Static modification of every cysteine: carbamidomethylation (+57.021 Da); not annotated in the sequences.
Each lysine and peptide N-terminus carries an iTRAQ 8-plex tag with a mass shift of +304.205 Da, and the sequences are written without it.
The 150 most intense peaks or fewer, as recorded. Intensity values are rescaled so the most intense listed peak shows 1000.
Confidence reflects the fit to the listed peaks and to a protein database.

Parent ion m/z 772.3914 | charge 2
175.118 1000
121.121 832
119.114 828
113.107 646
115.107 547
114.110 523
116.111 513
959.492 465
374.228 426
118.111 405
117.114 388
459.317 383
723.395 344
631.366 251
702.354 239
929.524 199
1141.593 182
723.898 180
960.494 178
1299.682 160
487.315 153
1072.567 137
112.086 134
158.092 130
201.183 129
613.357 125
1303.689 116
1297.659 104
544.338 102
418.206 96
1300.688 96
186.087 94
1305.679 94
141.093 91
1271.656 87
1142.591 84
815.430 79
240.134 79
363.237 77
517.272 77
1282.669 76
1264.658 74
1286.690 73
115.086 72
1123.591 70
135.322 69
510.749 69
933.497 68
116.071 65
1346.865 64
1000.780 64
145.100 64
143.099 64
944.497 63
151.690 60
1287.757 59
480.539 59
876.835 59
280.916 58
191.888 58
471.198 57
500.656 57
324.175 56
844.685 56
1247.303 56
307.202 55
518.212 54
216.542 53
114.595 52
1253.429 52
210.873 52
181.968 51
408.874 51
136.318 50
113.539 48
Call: S[+79.9663]IGSIGQVAGDR [confident, 99%]
Mods: phosphorylation on S1; Elemental formula: C54[13C]7H107N19[15N]O24P; Calculated mass: 1542.7710 Da; Error: -1.8 ppm; Matched intensity: 66%; Neutral mass: 1542.768 Da
Labelled peaks: y1 = 175.118, reporter = 121.121, reporter = 119.114, reporter = 113.107, reporter = 115.107, reporter = 114.110, reporter = 116.111, y10 = 959.492, reporter = 118.111, reporter = 117.114, prec-H3PO4++ = 723.395, b4-H3PO4 = 631.366, y7 = 702.354, b7-H3PO4 = 929.524, prec-H3PO4++ isotope = 723.898, y10 isotope = 960.494, b2-H3PO4 = 487.315, y11 = 1072.567, imm R-NH3 = 112.086, y1-NH3 = 158.092, b3-H3PO4 = 544.338, y4 = 418.206, int(GQ) = 186.087, y8 = 815.430, y5 = 517.272

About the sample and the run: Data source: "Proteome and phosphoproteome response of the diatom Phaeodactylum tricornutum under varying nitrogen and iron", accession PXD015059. Biological source: Phaeodactylum tricornutum. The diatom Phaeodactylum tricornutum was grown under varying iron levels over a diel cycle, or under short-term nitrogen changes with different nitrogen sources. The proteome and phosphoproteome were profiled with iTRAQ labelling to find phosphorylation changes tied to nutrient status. Experimental condition: material: cells; fraction: fraction 2. Instrument: LTQ Orbitrap Velos.